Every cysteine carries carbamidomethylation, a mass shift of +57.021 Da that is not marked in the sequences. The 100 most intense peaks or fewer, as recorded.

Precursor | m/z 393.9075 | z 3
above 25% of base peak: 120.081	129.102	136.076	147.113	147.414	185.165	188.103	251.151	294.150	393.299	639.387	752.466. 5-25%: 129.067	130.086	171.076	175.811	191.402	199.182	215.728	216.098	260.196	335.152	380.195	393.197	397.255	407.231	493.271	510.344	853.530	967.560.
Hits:
  LVNTLELHLK: 0.99
Chemical formula: C54H94N14O15 | Monoisotopic mass: 1178.7023 Da | Mass error: -1.4 ppm | Share of listed intensity explained: 54% | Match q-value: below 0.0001 | Protein match: WD repeat-containing protein 55 homolog (LOC113501471, A0A7E5WE32) | Residues: 122-131 | Taxon: Trichoplusia ni | Observed mass: 1178.701 Da
Peaks accounted for:
mz,ion
147.11,y1
260.20,y2
397.26,y3
510.34,y4
639.39,y5
752.47,y6
853.53,y7
967.56,y8
129.10,y1-18
130.09,y1-17
185.17,a2
188.10,internal-NT-28
216.10,internal-NT
251.15,internal-LH
380.20,internal-ELH

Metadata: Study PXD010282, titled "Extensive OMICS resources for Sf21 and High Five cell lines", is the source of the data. Species listed for the study: Spodoptera frugiperda and Trichoplusia ni. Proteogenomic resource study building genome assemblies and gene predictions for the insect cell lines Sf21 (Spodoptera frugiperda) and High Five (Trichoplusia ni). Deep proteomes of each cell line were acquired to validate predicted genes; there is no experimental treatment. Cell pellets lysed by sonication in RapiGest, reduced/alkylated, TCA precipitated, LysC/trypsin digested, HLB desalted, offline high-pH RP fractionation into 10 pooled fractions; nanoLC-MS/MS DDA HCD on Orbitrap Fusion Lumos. Experimental condition: strain: High Five; material: cells; extract: tryptic peptides, high pH reversed-phase prefractionated; method: MaxQuant Andromeda peak list, HCD FTMS. The peptides result from digestion with trypsin. Charge deconvolution was applied to those fragments whose charge was readable.